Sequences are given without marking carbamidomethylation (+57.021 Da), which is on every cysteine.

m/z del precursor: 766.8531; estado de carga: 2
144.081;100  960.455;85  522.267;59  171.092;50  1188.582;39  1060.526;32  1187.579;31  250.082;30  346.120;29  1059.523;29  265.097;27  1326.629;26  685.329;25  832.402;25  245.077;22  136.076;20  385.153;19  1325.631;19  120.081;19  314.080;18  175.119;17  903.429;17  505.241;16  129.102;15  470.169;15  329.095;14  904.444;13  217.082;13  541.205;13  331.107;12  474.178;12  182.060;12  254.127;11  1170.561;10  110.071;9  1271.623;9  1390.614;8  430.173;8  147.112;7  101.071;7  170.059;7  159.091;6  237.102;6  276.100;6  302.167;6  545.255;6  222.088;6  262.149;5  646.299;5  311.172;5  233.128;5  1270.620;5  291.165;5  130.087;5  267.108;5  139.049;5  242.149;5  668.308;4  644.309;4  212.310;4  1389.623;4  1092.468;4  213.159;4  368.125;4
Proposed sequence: (fo)-WMQVGAFYPYSR - 0.60 / another sequence or form - 0.40
Interpreted peaks: 101.071 (Imm-Q) | 120.081 (Imm-F) | 136.076 (Imm-Y) | 159.091 (Imm-W) | 175.119 (y1) | 262.149 (y2) | 346.120 (b2) | 474.178 (b3) | 505.241 (y4-NH3) | 522.267 (y4) | 668.308 (y5-NH3) | 685.329 (y5) | 832.402 (y6) | 903.429 (y7) | 960.455 (y8) | 1059.523 (y9) | 1060.526 (y9 iso1) | 1170.561 (y10-NH3) | 1187.579 (y10) | 1188.582 (y10 iso1)

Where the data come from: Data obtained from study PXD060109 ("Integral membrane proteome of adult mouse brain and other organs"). Organism: Mus musculus. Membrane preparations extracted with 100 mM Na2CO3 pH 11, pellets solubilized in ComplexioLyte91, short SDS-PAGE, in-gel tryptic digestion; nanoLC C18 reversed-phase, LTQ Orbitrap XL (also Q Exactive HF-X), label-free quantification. Experimental condition: genotype: wild type; material: intestine; extract: integral membrane fraction (carbonate-extracted); time: adult. Proteins were subjected to digestion with trypsin.